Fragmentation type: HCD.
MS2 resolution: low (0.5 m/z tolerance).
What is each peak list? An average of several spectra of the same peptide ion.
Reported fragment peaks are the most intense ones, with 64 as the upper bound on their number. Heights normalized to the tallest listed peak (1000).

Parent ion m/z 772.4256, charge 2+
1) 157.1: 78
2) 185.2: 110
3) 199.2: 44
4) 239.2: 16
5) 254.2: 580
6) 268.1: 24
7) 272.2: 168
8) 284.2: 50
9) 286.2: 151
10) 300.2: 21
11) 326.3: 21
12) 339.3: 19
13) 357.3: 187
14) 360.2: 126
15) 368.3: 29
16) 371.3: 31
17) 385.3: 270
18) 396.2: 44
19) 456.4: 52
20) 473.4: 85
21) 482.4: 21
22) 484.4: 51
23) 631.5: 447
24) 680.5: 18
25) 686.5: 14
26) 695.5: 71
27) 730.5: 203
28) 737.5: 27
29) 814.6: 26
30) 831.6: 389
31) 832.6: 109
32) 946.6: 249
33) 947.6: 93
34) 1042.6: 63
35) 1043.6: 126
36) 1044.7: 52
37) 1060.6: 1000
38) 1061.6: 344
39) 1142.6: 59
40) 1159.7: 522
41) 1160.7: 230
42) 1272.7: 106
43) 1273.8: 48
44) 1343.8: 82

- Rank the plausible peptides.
  VTALVNDTVGTLAGGR
How sure: almost certain

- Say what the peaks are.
  157.1 y1-H2O, 254.2 b3-H2O, 272.2 b3 or y3-NH3, 357.3 a4, 360.2 y4, 368.3 b4-NH3, 385.3 b4, 473.4 y5, 484.4 b5, 631.5 y7, 695.5 b7-H2O, 730.5 y8, 831.6 y9, 832.6 y9 13C, 946.6 y10, 947.6 y10 13C, 1042.6 y11-H2O, 1043.6 y11-NH3, 1044.7 y11-NH3 13C, 1060.6 y11, 1061.6 y11 13C, 1142.6 y12-NH3, 1159.7 y12, 1160.7 y12 13C, 1272.7 y13, 1273.8 y13 13C, 1343.8 y14

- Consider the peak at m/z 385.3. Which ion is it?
  You are looking at b4 at m/z 385.3, which corresponds to the first 4 residues (VTAL), charge 1+.

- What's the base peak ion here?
  m/z 1060.6, ion y11, the last 11 residues (NDTVGTLAGGR), charge 1+.

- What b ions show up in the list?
  b4 and b5.